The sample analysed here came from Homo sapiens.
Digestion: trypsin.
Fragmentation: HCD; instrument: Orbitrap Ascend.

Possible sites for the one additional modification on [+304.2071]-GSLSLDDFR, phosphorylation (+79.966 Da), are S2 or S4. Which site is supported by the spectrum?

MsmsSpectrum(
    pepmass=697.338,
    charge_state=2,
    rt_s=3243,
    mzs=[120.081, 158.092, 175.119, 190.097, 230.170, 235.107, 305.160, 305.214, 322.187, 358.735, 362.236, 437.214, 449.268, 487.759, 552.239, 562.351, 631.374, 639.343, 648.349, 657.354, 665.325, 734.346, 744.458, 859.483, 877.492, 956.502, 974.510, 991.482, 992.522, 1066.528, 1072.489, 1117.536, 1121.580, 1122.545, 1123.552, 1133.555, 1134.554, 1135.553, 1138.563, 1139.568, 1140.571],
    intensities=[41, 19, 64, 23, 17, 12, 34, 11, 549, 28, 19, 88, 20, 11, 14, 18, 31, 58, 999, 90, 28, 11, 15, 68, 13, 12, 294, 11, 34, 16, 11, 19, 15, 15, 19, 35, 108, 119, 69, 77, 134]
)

Putting the modification on S4 matches b2 at 449.268 and b3 at 562.351; putting it on S2 does not. Modified at S4: [+304.2071]-GSLS[+79.9663]LDDFR.

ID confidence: 0.99
Peaks accounted for: 120.08 (Imm-F); 158.09 (y1-NH3); 175.12 (y1); 305.16 (y2-NH3); 305.21 (intact tag); 322.19 (y2); 362.24 (b1); 437.21 (y3); 449.27 (b2); 552.24 (y4); 562.35 (b3); 631.37 (b4-H3PO4); 648.35 (p-H3PO4(2+)); 665.33 (y5); 734.35 (y6-H3PO4); 744.46 (b5-H3PO4); 859.48 (b6-H3PO4); 974.51 (b7-H3PO4); 1072.49 (b7); 1121.58 (b8-H3PO4)